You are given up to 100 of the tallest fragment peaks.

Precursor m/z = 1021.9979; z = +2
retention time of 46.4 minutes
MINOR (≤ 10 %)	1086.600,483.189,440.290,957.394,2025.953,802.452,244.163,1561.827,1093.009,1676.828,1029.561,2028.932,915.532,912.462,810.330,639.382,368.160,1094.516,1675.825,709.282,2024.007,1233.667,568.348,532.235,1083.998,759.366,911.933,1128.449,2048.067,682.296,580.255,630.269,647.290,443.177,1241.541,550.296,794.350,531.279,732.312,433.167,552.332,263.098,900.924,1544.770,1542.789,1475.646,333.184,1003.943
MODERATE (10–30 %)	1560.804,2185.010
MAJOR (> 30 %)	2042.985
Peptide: GYFDPETFGNIYAQPVPK (very strong, 99%)
PTMs: none | Elemental formula: C97H135N21O28 | Calculated mass: 2041.9785 Da | Precursor error: +1.3 ppm | Bonds covered: 12 of 17 | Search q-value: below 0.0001 | Observed mass: 2041.981 Da | Stretches of unproven order: G1-F3, P5-E6, P15-V16, P17-K18
Marked peaks: y2+ (244.163), y4+ (440.290), y5+ (568.348), y6+ (639.382), y7+ (802.452), y8+ (915.532), y9+ (1029.561), y10+ (1086.600), y11+ (1233.667), y14+ (1560.804), y15+ (1675.825), b3+ (368.160), b4+ (483.189), b6+ (709.282), b7+ (810.330), b8+ (957.394), b10+ (1128.449), b11+ (1241.541), b13+ (1475.646), y14-H2O+ (1542.789), prec+ (2042.985), internal DPET (443.177), y15+ iso1 (1676.828)

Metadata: Biological source: Flavobacterium johnsoniae. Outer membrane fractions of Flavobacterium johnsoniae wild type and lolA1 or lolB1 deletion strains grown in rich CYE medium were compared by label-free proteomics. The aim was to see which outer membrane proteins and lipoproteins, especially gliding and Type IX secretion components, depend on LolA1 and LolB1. The proteins had been digested by trypsin. Instrument for these spectra: timsTOF Pro.